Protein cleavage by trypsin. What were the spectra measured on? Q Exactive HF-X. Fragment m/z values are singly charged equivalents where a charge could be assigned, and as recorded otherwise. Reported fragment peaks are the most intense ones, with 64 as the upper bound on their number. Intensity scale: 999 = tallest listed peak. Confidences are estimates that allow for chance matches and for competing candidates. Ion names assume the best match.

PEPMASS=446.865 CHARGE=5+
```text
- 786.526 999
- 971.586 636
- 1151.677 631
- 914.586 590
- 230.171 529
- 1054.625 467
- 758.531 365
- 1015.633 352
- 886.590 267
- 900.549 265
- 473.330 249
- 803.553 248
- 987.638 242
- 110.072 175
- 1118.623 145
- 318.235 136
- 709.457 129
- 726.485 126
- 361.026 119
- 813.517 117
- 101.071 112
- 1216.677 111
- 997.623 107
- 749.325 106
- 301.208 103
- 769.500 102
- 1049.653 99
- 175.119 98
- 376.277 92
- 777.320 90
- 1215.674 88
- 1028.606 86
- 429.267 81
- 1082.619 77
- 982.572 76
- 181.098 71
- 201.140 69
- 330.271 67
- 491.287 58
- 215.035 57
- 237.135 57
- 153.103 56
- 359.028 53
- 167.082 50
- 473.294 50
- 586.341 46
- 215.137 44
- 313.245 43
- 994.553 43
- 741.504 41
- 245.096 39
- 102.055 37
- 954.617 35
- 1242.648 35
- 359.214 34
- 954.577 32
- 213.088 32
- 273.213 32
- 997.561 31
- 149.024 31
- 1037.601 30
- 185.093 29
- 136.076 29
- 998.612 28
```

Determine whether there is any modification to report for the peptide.
Modified: yes (a TMT 6/10/11-plex tag on the N-terminus, a TMT 6/10/11-plex tag on K3, oxidation on M7 and a TMT 6/10/11-plex tag on K14).

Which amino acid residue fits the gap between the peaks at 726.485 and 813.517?
They sit 87.032 apart, and that matches serine (S) (residue mass 87.032).

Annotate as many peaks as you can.
376.277	y1 +K(tmt)
473.330	y2 +P
726.485	y4 +PR
813.517	y5 +S
900.549	y6 +S
971.586	y7 +A
1118.623	y8 +M(ox)
1215.674	y9 +P
301.208	b1 +(tmt)-A
429.267	b2 +Q
786.526	b3 +K(tmt)
914.586	b4 +Q
1015.633	b5 +T
709.457	y4-17
1054.625	y8-64
1151.677	y9-64
769.500	b3-17
997.623	b5-18
998.612	b5-17
273.213	a1
758.531	a3
886.590	a4
987.638	a5
167.082	int. SP-18
185.093	int. SP
245.096	int. PM(ox)
101.071	Q immonium
230.171	tag ion
1216.677	y9 iso1

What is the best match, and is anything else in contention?
(tmt)-AQK(tmt)QTPM(ox)ASSPRPK(tmt) (0.99)

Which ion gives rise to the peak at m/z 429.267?
What appears at m/z 429.267 is b2, namely the first 2 residues (AQ), charge 1+.

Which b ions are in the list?
b1, b2, b3, b4 and b5.

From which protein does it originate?
Heterochromatin protein 1-binding protein 3 (HP1BP3, Q5SSJ5), residues 147 to 160.